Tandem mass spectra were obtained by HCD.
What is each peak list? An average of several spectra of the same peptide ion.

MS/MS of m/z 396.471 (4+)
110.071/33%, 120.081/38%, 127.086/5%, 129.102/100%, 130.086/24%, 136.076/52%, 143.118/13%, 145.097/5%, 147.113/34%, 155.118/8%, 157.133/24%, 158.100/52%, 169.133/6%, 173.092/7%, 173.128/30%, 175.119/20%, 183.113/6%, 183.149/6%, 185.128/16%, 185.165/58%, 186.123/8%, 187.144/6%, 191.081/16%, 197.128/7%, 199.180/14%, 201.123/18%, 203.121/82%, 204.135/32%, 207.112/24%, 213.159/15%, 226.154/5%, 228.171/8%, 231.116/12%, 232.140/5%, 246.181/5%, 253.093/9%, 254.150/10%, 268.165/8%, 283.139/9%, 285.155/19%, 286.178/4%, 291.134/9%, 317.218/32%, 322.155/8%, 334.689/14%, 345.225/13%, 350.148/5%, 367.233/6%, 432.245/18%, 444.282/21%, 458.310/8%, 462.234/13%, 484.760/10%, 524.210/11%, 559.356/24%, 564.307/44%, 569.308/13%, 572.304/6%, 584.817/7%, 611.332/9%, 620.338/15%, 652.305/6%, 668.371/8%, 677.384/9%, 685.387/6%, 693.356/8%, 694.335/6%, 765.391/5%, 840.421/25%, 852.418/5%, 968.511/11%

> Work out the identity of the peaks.
147.11 → y1
204.14 → y2
317.22 → y3
432.25 → y4
569.31 → y5
285.16 → y5^2
668.37 → y6
334.69 → y6^2
840.42 → y8
968.51 → y9
484.76 → y9^2
584.82 → y11^2
620.34 → y12^2
231.12 → b2
129.10 → y1-H2O
130.09 → y1-NH3
186.12 → y2-H2O
765.39 → y7-H2O
611.33 → y12-H2O^2
203.12 → a2
268.17 → int(IAT-H2O)
286.18 → int(IAT)
110.07 → immonium H

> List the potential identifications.
  MVIATVKGDVHDIGK (0.99)

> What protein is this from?
Methionine synthase (metH, P13009), residues 749 to 763.

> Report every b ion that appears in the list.
b2.

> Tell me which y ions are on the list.
y1, y2, y3, y4, y5, y6, y8, y9, y11 and y12.